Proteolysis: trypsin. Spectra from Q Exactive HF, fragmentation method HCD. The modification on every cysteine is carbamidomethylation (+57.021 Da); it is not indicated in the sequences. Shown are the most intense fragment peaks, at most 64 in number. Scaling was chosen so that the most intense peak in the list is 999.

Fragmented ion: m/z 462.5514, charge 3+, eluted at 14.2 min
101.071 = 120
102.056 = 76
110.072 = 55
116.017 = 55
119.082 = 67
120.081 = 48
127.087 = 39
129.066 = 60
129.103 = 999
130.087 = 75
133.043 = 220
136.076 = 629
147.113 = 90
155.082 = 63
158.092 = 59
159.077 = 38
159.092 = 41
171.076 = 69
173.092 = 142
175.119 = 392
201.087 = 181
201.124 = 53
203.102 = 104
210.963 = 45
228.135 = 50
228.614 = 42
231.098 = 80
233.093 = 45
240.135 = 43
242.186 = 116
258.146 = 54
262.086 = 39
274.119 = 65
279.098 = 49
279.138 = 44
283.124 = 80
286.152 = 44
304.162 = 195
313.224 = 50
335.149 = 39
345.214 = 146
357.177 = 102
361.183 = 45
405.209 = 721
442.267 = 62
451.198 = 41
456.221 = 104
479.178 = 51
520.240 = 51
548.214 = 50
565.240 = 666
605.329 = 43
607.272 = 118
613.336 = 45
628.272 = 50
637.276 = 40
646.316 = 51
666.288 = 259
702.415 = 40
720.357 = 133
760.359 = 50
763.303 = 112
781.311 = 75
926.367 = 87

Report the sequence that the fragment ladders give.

Precursor at m/z 462.5514 and 3+, hence neutral mass 1384.632 Da.

From the C-terminus, the y series, with water plus one proton (19.018) as its origin:
y1 175.119: +156.101 = R
y2 304.162: +129.043 = E
y3 405.209: +101.047 = T
y4 565.240: +160.031 = C(+57.02)
y5 666.288: +101.048 = T
y6 781.311: +115.023 = D
MH+ minus the last y ion: 604.33 = a gap, left open

From the N-terminus, the b series, with one proton (1.007) as its origin:
b2 242.186: +241.179 = a gap that may be K + L/I (this step gives no order)
b3 313.224: +71.038 = A
b4 442.267: +129.043 = E
b5 605.329: +163.062 = Y
b6 720.357: +115.028 = D

Reading, N- to C-terminus: <241.179>AEYDTCTER (unresolved stretches are given as masses).

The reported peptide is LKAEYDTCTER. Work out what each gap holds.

- LK: calculated 241.179, observed 241.179
Whole peptide: calculated 1384.629 Da, measured 1384.632.

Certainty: firm
Annotated peaks: {"E immonium": 102.056, "C(cam) immonium": 133.043, "Y immonium": 136.076, "y1-NH3": 158.092, "int(AE-CO)": 173.092, "y1": 175.119, "int(AE)": 201.087, "int(TE-CO)": 203.102, "int(TE)": 231.098, "b2": 242.186, "int(TC)": 262.086, "y4-H2O^2": 274.119, "int(YD)": 279.098, "y4^2": 283.124, "y2-H2O": 286.152, "y2": 304.162, "b3": 313.224, "y3": 405.209, "b4": 442.267, "int(AEYD)": 479.178, "y4-NH3": 548.214, "y4": 565.240, "b5": 605.329, "y10-NH3^2": 628.272, "y5": 666.288, "b6": 720.357, "y6-H2O": 763.303, "y6": 781.311, "y7-H2O": 926.367}